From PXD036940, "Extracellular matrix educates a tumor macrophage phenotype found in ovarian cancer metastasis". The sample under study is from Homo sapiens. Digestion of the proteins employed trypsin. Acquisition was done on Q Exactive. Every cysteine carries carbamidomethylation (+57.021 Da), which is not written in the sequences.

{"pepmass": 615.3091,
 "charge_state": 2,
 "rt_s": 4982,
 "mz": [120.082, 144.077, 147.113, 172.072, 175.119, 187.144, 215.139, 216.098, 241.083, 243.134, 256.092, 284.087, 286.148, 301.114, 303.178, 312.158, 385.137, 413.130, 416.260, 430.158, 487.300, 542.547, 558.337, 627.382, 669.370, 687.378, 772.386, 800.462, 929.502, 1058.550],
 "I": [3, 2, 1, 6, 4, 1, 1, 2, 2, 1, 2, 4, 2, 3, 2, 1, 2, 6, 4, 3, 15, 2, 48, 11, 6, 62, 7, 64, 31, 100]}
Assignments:
175.119: y1+
303.178: y2+
416.260: y3+
487.300: y4+
558.337: y5+
687.378: y6+
800.462: y7+
929.502: y8+
1058.550: y9+
172.072: b1+
301.114: b2+
430.158: b3+
286.148: y2-NH3+
669.370: y6-H2O+
284.087: b2-NH3+
413.130: b3-NH3+
144.077: a1+
215.139: internal-EL-CO
243.134: internal-EL
Candidates, best first:
1. (+43.01)-QEELEAALQR (0.75)
2. something unlisted (0.25)
Neutral mass: 1228.604 Da